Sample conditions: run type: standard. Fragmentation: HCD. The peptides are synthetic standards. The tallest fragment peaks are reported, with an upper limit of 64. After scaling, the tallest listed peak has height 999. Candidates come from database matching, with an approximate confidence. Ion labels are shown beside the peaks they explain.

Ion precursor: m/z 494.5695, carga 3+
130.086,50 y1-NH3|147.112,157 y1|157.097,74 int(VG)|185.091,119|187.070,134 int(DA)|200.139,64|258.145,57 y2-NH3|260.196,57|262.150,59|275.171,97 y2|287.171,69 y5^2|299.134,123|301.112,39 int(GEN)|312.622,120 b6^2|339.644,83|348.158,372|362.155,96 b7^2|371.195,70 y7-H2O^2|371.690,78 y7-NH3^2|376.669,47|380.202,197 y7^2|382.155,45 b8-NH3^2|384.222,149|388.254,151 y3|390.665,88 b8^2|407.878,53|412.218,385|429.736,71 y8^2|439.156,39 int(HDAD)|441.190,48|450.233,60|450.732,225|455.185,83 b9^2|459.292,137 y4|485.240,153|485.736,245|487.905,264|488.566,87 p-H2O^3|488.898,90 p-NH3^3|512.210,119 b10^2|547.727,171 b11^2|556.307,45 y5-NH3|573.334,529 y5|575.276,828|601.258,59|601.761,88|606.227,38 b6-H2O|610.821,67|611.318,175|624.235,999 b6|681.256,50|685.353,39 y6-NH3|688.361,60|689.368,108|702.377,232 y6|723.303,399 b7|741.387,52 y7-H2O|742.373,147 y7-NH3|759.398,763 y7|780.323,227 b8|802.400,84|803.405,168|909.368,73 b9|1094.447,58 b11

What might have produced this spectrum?
NAHDADVGENALQK (almost certain)

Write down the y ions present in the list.
y1, y2, y3, y4, y5, y6, y7 and y8.

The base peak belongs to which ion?
m/z: 624.235 | Ion: b6 | Description: the first 6 residues (NAHDAD), charge 1+